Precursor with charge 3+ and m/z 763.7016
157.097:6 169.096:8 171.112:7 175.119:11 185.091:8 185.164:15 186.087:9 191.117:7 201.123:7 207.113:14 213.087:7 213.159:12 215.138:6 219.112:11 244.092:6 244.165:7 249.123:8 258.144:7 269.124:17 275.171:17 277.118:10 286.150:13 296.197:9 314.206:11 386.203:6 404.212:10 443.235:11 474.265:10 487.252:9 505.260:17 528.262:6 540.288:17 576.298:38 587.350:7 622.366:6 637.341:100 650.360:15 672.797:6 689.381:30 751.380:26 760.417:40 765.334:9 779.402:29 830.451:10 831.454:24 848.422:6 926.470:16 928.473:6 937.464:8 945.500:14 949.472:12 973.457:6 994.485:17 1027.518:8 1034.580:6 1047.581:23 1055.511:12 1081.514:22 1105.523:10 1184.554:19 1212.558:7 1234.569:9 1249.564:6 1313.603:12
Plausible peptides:
#1 ERPGPIEFEEC(cam)NAAIATEGAK, 0.99
Calculated monoisotopic mass: 2288.0743 Da; Backbone bonds with an ion: 14 of 20; Protein match: F-BAR domain only protein 2 (FCHO2, A0A671W295); Protein positions: 263-283; Neutral mass: 2288.083 Da; Order not shown by the fragments: E1-R2, P3-I6, G19-K21
Labelled peaks: int. NA = 186.087, y2-NH3 = 201.123, int. EF-CO = 249.123, y3-NH3 = 258.144, b2-NH3 = 269.124, y3 = 275.171, int. EF = 277.118, b2 = 286.150, y4-H2O = 386.203, y4 = 404.212, y5-H2O = 487.252, y5 = 505.260, b9++ = 528.262, y6 = 576.298, a6 = 622.366, b6 = 650.360, b11++ = 672.797, y7 = 689.381, y8 = 760.417, b13++ = 765.334, b7 = 779.402, y9 = 831.454, b8 = 926.470, y10-NH3 = 928.473, y10 = 945.500, a9 = 1027.518, b9 = 1055.511, y11 = 1105.523, b10 = 1184.554, y12 = 1234.569

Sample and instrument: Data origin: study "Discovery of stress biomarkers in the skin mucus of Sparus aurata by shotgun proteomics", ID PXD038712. Taxonomy: Sparus aurata. enzyme=trypsin. Source instrument: Q Exactive.